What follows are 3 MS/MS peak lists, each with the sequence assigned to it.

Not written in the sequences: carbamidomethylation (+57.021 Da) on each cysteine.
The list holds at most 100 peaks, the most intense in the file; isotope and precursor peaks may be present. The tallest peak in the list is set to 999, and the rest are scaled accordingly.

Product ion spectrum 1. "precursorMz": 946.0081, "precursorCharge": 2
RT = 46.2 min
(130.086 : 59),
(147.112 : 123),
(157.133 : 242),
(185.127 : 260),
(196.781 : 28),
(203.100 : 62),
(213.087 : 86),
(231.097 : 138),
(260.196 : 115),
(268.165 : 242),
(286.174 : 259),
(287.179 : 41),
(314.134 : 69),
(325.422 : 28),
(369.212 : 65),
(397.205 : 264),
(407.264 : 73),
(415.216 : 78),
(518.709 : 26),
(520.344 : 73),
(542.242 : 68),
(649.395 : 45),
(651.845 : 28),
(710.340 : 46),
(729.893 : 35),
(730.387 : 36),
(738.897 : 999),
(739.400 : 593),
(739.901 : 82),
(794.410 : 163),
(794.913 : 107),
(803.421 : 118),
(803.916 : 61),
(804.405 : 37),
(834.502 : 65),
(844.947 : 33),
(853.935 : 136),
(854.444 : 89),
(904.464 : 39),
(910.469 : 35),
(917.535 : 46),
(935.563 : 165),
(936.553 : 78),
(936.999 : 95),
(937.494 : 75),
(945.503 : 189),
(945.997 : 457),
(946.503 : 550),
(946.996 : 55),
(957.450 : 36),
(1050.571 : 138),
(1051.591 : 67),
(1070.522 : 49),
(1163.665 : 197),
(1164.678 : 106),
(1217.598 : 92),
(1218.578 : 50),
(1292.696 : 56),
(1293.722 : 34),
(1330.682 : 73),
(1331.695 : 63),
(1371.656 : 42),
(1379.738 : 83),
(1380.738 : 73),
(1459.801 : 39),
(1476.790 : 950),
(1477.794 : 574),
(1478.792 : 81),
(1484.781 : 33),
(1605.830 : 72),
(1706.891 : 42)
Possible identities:
#1 ALTEPSELDTGKELFIK, probability 0.99
Assigned peaks: 147.112 [y1], 260.196 [y2], 407.264 [y3], 520.344 [y4], 649.395 [y5], 834.502 [y7], 935.563 [y8], 1050.571 [y9], 1163.665 [y10], 1292.696 [y11], 1379.738 [y12], 1476.790 [y13], 738.897 [y13^2+], 1605.830 [y14], 803.421 [y14^2+], 1706.891 [y15], 853.935 [y15^2+], 910.469 [y16^2+], 185.127 [b2], 286.174 [b3], 415.216 [b4], 1371.656 [b13], 130.086 [y1-NH3], 917.535 [y8-H2O], 729.893 [y13-H2O^2+], 730.387 [y13-NH3^2+], 794.410 [y14-H2O^2+], 844.947 [y15-H2O^2+], 268.165 [b3-H2O], 397.205 [b4-H2O], 710.340 [b7-H2O], 157.133 [a2], 936.999 [precursor-H2O^2+], 945.997 [precursor^2+], 203.100 [internal TE-CO], 213.087 [internal TE-H2O], 231.097 [internal TE], 314.134 [internal EPS], 542.242 [internal PSELD], 287.179 [b3 13C], 739.400 [y13^2+ 13C], 739.901 [y13^2+ 13C2], 794.913 [y14-H2O^2+ 13C], 803.916 [y14^2+ 13C], 854.444 [y15^2+ 13C], 937.494 [precursor-H2O^2+ 13C], 946.503 [precursor^2+ 13C], 1164.678 [y10 13C], 1380.738 [y12 13C], 1477.794 [y13 13C], 1478.792 [y13 13C2]

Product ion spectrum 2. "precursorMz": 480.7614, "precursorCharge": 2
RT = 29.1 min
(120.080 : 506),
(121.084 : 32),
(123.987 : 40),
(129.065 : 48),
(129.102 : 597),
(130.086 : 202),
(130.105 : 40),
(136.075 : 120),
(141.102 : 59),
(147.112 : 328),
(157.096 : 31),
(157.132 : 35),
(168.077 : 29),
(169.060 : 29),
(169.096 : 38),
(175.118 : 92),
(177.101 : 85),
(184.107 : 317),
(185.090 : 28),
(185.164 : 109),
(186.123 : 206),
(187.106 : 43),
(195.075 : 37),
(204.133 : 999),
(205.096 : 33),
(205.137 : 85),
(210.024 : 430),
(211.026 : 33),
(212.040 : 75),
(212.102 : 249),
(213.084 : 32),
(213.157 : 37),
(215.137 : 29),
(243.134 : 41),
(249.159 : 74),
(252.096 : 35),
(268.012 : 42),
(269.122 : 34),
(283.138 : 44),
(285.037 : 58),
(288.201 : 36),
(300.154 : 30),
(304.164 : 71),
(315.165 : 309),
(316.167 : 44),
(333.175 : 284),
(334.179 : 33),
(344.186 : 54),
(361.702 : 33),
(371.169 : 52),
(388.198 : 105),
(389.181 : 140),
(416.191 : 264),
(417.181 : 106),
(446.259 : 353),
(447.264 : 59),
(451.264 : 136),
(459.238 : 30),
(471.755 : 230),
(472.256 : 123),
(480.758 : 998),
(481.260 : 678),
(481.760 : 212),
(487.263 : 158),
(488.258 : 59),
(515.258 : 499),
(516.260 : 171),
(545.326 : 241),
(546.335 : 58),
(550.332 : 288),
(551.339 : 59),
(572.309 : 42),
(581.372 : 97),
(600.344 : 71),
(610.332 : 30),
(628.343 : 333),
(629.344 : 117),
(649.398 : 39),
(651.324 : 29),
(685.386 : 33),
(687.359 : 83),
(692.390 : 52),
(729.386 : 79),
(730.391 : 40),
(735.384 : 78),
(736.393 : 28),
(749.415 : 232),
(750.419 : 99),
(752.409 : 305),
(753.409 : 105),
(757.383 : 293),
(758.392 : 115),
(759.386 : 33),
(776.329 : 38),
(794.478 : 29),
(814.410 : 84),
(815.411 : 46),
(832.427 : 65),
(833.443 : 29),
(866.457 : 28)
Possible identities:
#1 QT[Dehydrated]GFVLEGK, probability 0.90
Assigned peaks: 147.112 [y1], 204.133 [y2], 333.175 [y3], 446.259 [y4], 545.326 [y5], 692.390 [y6], 749.415 [y7], 212.102 [b2], 269.122 [b3], 416.191 [b4], 515.258 [b5], 628.343 [b6], 757.383 [b7], 814.410 [b8], 129.102 [y1-H2O], 130.086 [y1-NH3], 186.123 [y2-H2O], 187.106 [y2-NH3], 315.165 [y3-H2O], 195.075 [b2-NH3], 252.096 [b3-NH3], 610.332 [b6-H2O], 184.107 [a2], 388.198 [a4], 487.263 [a5], 600.344 [a6], 729.386 [a7], 471.755 [precursor-H2O^2+], 480.758 [precursor^2+], 177.101 [internal GF-CO], 185.164 [internal VL-CO], 205.096 [internal GF], 213.157 [internal VL], 215.137 [internal LE-CO], 243.134 [internal LE], 300.154 [internal LEG], 304.164 [internal GFV], 120.080 [F immonium], 121.084 [F immonium 13C], 130.105 [y1-H2O 13C], 205.137 [y2 13C], 316.167 [y3-H2O 13C], 334.179 [y3 13C], 447.264 [y4 13C], 472.256 [precursor-H2O^2+ 13C], 481.260 [precursor^2+ 13C], 481.760 [precursor^2+ 13C2], 516.260 [b5 13C], 546.335 [y5 13C], 629.344 [b6 13C], 730.391 [a7 13C], 750.419 [y7 13C], 758.392 [b7 13C], 815.411 [b8 13C]

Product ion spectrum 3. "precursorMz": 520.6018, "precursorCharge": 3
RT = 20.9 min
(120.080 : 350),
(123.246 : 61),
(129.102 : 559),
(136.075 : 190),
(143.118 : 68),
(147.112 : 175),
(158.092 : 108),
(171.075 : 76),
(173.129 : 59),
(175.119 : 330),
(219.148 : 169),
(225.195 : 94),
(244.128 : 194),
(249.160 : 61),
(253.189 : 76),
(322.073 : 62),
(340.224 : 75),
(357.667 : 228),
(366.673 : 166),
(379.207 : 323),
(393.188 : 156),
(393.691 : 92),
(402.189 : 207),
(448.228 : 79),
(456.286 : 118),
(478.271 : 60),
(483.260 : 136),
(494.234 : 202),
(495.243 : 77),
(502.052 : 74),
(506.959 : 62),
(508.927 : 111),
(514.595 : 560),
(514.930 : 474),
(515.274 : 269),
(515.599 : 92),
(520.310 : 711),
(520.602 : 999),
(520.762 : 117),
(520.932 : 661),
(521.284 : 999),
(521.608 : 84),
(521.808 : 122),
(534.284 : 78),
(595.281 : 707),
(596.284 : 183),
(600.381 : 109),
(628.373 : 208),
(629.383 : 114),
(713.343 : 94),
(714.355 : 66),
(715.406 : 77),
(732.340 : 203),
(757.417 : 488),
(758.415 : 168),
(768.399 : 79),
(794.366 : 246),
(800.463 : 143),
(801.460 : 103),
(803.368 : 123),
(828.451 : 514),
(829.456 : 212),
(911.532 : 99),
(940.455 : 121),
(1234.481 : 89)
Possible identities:
#1 RITGSLEAHTN[Deamidated]GFR, probability 0.99
Assigned peaks: 175.119 [y1], 379.207 [y3], 494.234 [y4], 595.281 [y5], 732.340 [y6], 366.673 [y6^2+], 803.368 [y7], 402.189 [y7^2+], 628.373 [b6], 757.417 [b7], 828.451 [b8], 483.260 [b9^2+], 158.092 [y1-NH3], 357.667 [y6-H2O^2+], 393.188 [y7-H2O^2+], 600.381 [a6], 800.463 [a8], 514.595 [precursor-H2O^3+], 520.602 [precursor^3+], 120.080 [F immonium], 393.691 [y7-H2O^2+ 13C], 514.930 [precursor-H2O^3+ 13C], 520.932 [precursor^3+ 13C], 596.284 [y5 13C], 758.415 [b7 13C], 801.460 [a8 13C], 829.456 [b8 13C]

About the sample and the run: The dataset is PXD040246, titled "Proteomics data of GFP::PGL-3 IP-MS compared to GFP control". The sample comes from Caenorhabditis elegans. The sample: material: embryos; treatment: heat stress (26 °C); extract: GFP-Trap immunoprecipitation. The proteins had been digested by trypsin. Mass spectrometer Orbitrap Exploris 480, fragmentation HCD.